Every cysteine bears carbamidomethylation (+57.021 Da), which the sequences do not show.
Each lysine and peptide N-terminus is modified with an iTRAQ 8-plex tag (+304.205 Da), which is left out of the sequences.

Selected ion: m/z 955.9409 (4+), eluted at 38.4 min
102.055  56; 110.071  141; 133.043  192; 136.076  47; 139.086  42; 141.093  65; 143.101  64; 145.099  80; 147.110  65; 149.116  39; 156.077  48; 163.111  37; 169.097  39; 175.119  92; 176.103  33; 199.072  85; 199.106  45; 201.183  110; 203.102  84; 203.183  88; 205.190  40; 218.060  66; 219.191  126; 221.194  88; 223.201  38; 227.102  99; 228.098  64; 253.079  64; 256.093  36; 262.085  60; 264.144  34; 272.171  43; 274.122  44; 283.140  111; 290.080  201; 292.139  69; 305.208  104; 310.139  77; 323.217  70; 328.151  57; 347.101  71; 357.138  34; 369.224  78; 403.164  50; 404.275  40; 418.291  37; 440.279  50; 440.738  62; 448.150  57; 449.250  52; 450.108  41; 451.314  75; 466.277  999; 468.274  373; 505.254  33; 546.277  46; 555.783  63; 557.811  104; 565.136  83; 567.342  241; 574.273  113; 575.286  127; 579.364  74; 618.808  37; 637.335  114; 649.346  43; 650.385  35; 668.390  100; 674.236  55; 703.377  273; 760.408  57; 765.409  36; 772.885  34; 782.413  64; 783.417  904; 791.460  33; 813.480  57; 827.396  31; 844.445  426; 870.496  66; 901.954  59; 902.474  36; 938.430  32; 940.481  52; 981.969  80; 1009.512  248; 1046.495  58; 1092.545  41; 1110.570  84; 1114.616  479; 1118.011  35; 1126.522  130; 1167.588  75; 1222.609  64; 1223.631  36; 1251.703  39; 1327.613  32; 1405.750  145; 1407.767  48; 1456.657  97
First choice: YVTDPETGCEICECDPANPGHPFGPHIPPPR
Conf.: 99%
Chemical formula: C159[13C]7H246N45[15N]O52S3
Calculated monoisotopic mass: 3819.7387 Da
Error: -1.1 ppm
Matched intensity: 73%
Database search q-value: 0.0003
Protein match: Pacifastin light chain (C7M84_012148, A0A423SZH0)
Position in protein: 1119-1149
Annotated peaks: 102.055 imm E | 110.071 imm H | 133.043 imm C(cam) | 136.076 imm Y | 169.097 int. PA | 175.119 y(1) | 199.106 int. PE-CO | 218.060 int. GC | 227.102 int. PE | 262.085 int. CE-CO | 272.171 y(2) | 274.122 int. IC | 283.140 int. PAN | 290.080 int. CE | 292.139 int. PGH | 310.139 int. PET-H2O | 328.151 int. PET | 347.101 int. GCE | 369.224 y(3) | 403.164 int. CEI | 440.279 a(1) | 448.150 int. ETGC | 449.250 y(4)-NH3 | 450.108 int. CEC | 466.277 y(4) | 468.274 b(1) | 557.811 y(10) 2+ | 565.136 int. CECD | 567.342 b(2) | 574.273 int. PANPGH | 579.364 y(5) | 649.346 int. PFGPHI | 650.385 b(3)-H2O | 668.390 b(3) | 703.377 y(13) 2+ | 760.408 y(14) 2+ | 765.409 b(4)-H2O | 783.417 b(4) | 813.480 y(7) | 844.445 y(16) 2+ | 870.496 y(8) | 901.954 y(17) 2+ | 981.969 y(18) 2+ | 1009.512 b(6) | 1046.495 y(19) 2+ | 1092.545 b(7)-H2O | 1110.570 b(7) | 1114.616 y(10) | 1118.011 y(20)-NH3 2+ | 1126.522 y(20) 2+ | 1167.588 b(8) | 1327.613 b(9) | 1405.750 y(13) | 1456.657 b(10)

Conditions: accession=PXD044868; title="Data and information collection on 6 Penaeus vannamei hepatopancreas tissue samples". Species of origin: Penaeus vannamei. Sample conditions: material: hepatopancreas; treatment: white spot syndrome virus infection; time: 12 h post infection. Enzymatic digestion was performed using trypsin. Instrument used: Q Exactive HF.